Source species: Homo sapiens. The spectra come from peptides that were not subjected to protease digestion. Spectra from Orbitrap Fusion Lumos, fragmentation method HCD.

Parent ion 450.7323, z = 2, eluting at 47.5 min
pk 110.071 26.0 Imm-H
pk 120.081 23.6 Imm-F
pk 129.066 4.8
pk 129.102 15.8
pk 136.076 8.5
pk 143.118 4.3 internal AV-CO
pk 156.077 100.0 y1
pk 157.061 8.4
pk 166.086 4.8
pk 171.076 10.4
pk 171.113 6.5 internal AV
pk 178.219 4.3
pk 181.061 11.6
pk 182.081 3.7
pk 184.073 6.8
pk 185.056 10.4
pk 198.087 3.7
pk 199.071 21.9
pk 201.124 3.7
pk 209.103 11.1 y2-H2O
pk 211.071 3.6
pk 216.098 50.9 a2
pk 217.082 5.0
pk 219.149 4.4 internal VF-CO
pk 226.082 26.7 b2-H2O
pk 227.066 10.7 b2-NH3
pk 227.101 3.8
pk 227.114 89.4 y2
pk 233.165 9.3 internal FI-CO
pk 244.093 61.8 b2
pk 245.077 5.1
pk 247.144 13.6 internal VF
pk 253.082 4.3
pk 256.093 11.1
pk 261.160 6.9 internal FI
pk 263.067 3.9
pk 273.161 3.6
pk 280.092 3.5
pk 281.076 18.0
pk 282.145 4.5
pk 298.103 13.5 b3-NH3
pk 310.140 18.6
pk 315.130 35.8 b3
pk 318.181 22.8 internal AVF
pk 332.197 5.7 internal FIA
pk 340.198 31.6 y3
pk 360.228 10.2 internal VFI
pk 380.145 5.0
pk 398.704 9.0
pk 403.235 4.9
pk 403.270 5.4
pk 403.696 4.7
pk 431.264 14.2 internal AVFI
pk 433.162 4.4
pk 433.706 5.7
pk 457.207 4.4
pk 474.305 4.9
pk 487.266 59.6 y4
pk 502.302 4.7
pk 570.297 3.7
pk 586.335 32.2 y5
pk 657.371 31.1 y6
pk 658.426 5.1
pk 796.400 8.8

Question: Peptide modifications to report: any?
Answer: No, none to report.

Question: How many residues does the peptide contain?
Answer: The peptide is 8 residues long.

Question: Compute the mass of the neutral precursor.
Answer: 899.450 Da, calculated as (m/z − 1.00728) × 2.

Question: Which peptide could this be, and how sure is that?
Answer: NEAVFIAH
Certainty: 0.99

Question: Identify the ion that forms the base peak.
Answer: m/z 156.077 is assigned as y1, that is, the last residue (H), charge 1+.

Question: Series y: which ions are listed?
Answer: y1, y2, y3, y4, y5 and y6.

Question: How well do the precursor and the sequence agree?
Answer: The error is -0.1 ppm, given a calculated m/z of 450.7323.

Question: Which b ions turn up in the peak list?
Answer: b2 and b3.